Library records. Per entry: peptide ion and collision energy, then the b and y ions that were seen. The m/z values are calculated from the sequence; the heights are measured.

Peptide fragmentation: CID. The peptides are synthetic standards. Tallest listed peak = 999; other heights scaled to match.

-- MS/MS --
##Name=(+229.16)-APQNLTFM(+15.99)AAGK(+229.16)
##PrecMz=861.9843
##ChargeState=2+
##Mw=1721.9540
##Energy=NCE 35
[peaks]
(301.207 m/z, 519) b1
(376.276 m/z, 200) y1
(398.260 m/z, 20) b2
(433.297 m/z, 420) y2
(504.334 m/z, 440) y3
(526.319 m/z, 80) b3
(575.371 m/z, 380) y4
(640.362 m/z, 220) b4
(663.358 m/z, 30) y10^2+
(711.884 m/z, 999) y11^2+
(722.407 m/z, 180) y5
(753.446 m/z, 480) b5
(854.493 m/z, 120) b6
(869.475 m/z, 170) y6
(970.523 m/z, 430) y7
(1001.562 m/z, 220) b7
(1083.607 m/z, 120) y8
(1148.597 m/z, 120) b8
(1197.650 m/z, 180) y9
(1219.634 m/z, 120) b9
(1290.671 m/z, 200) b10
(1325.708 m/z, 40) y10
(1347.693 m/z, 90) b11
(1422.761 m/z, 969) y11

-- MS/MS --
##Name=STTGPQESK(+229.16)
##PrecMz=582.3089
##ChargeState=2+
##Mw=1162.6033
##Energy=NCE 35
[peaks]
(347.156 m/z, 10) b4
(376.276 m/z, 150) y1
(409.234 m/z, 430) y5^2+
(437.745 m/z, 400) y6^2+
(444.209 m/z, 10) b5
(463.308 m/z, 370) y2
(488.269 m/z, 999) y7^2+
(538.793 m/z, 30) y8^2+
(572.267 m/z, 20) b6
(592.350 m/z, 120) y3
(701.310 m/z, 60) b7
(720.409 m/z, 20) y4
(788.342 m/z, 20) b8
(817.462 m/z, 70) y5
(874.483 m/z, 40) y6

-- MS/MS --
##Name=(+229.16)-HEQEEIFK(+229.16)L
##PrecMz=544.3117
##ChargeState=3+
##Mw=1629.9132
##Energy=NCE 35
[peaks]
(312.669 m/z, 68) b3^2+
(377.190 m/z, 136) b4^2+
(441.711 m/z, 999) b5^2+
(489.360 m/z, 341) y2
(496.272 m/z, 23) b2
(498.253 m/z, 568) b6^2+
(571.788 m/z, 182) b7^2+
(624.330 m/z, 45) b3
(636.428 m/z, 568) y3
(749.512 m/z, 114) y4
(750.417 m/z, 68) b8^2+
(753.373 m/z, 23) b4
(878.555 m/z, 23) y5
(882.415 m/z, 114) b5
(995.500 m/z, 45) b6

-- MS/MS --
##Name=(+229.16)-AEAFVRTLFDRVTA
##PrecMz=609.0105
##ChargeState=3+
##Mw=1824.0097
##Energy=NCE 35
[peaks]
(191.103 m/z, 30) y2
(301.207 m/z, 20) b1
(354.687 m/z, 30) y6^2+
(430.250 m/z, 150) b2
(446.272 m/z, 390) y4
(452.266 m/z, 230) b6^2+
(461.753 m/z, 60) y8^2+
(501.287 m/z, 140) b3
(559.332 m/z, 400) b8^2+
(561.299 m/z, 70) y5
(589.338 m/z, 130) y10^2+
(632.866 m/z, 150) b9^2+
(648.355 m/z, 210) b4
(662.872 m/z, 10) y11^2+
(690.380 m/z, 999) b10^2+
(698.391 m/z, 519) y12^2+
(708.367 m/z, 150) y6
(747.424 m/z, 180) b5
(762.912 m/z, 120) y13^2+
(768.430 m/z, 10) b11^2+
(821.452 m/z, 160) y7
(922.499 m/z, 180) y8
(1117.657 m/z, 20) b8

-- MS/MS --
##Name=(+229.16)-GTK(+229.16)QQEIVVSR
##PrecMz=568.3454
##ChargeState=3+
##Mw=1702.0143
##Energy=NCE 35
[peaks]
(175.119 m/z, 130) y1
(230.648 m/z, 150) y4^2+
(262.151 m/z, 40) y2
(287.192 m/z, 60) b1
(351.711 m/z, 10) y6^2+
(361.219 m/z, 90) y3
(373.252 m/z, 200) b3^2+
(388.239 m/z, 40) b2
(415.740 m/z, 40) y7^2+
(437.282 m/z, 300) b4^2+
(460.288 m/z, 120) y4
(479.769 m/z, 50) y8^2+
(501.311 m/z, 380) b5^2+
(573.372 m/z, 160) y5
(622.374 m/z, 759) b7^2+
(658.398 m/z, 200) y9^2+
(671.908 m/z, 999) b8^2+
(702.414 m/z, 160) y6
(708.922 m/z, 110) y10^2+
(721.443 m/z, 809) b9^2+
(745.497 m/z, 40) b3
(764.959 m/z, 859) b10^2+
(830.473 m/z, 100) y7
(873.556 m/z, 30) b4
(958.532 m/z, 80) y8

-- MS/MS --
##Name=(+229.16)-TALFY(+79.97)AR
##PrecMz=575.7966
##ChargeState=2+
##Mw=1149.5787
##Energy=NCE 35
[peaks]
(175.119 m/z, 340) y1
(246.156 m/z, 60) y2
(331.218 m/z, 440) b1
(375.173 m/z, 20) y5^2+
(402.255 m/z, 629) b2
(489.186 m/z, 280) y3
(515.339 m/z, 729) b3
(636.254 m/z, 589) y4
(662.407 m/z, 999) b4
(749.338 m/z, 759) y5
(820.375 m/z, 829) y6
(905.437 m/z, 529) b5
(976.474 m/z, 709) b6

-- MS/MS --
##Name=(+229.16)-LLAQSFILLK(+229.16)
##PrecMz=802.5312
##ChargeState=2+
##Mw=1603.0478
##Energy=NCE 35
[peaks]
(343.254 m/z, 339) b1
(376.276 m/z, 999) y1
(456.338 m/z, 356) b2
(475.318 m/z, 51) y6^2+
(489.360 m/z, 711) y2
(527.375 m/z, 288) b3
(539.347 m/z, 17) y7^2+
(574.866 m/z, 68) y8^2+
(602.444 m/z, 525) y3
(655.434 m/z, 339) b4
(715.528 m/z, 423) y4
(742.466 m/z, 254) b5
(862.596 m/z, 169) y5
(889.534 m/z, 237) b6
(949.628 m/z, 339) y6
(1002.619 m/z, 406) b7
(1077.687 m/z, 237) y7
(1115.703 m/z, 474) b8
(1148.724 m/z, 356) y8
(1228.787 m/z, 440) b9
(1261.808 m/z, 372) y9